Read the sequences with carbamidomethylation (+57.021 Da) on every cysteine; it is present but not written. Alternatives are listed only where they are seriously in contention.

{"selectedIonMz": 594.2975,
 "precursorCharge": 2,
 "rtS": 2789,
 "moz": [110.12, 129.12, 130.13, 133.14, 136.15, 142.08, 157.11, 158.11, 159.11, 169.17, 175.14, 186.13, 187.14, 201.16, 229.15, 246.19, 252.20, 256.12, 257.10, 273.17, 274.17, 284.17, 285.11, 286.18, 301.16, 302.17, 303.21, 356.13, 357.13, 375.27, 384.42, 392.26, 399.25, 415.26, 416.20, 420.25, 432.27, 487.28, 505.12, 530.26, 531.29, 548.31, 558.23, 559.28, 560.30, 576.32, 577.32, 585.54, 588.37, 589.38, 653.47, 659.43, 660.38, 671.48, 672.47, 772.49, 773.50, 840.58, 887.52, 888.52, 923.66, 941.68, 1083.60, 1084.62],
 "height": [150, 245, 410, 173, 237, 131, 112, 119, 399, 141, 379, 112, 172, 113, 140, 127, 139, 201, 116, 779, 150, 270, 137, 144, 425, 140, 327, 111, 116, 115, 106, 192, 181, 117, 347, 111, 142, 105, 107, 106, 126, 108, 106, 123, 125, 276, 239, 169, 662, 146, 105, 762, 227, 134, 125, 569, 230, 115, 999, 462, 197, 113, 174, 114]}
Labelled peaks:
| m/z | ion |
|---|---|
| 157.11 | y1-H2O |
| 158.11 | y1-NH3 |
| 159.11 | immonium W |
| 175.14 | y1 |
| 273.17 | a2 |
| 284.17 | b2-NH3 |
| 301.16 | b2 |
| 303.21 | y2 |
| 399.25 | b3-NH3 |
| 415.26 | y3-NH3 |
| 416.20 | b3 |
| 432.27 | y3 |
| 531.29 | y4 |
| 585.54 | parent-H2O++ |
| 588.37 | y5 |
| 589.38 | y5 13C |
| 659.43 | y6 |
| 660.38 | y6 13C |
| 772.49 | y7 |
| 773.50 | y7 13C |
| 887.52 | y8 |
| 888.52 | y8 13C |
Interpretation: NWDLAGVEQR
Assignment confidence: 99%
Mods: none
Elemental formula: C51H78N16O17
Precursor error: +6.2 ppm
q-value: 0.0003
Protein match: Uncharacterized protein (Tb10.70.3010, Q38BH6)
Position in protein: 52-61
Species: Trypanosoma brucei
Residues whose order the peaks leave open: N1-W2

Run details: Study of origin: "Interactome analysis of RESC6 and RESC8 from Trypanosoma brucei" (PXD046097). The sample derives from Trypanosoma brucei. The study asks how the organizer protein RESC14 shapes protein interactions within the RNA editing substrate binding complex in Trypanosoma brucei mitochondria. RESC6 and RESC8 were TurboID-tagged in a RESC14 RNAi background, biotinylated mitochondrial proteins were pulled down with streptavidin, and the parental 29-13 cells served as the negative control. The sample: strain: procyclic form 29-13; material: mitochondrial extract; extract: streptavidin pulldown of biotinylated proteins; genotype: RESC8-TurboID, RESC14 RNAi. Proteins were cut into peptides with trypsin. Instrument: Orbitrap Fusion Lumos (fragmentation by HCD). Expect fragment mass errors of up to 0.5 m/z.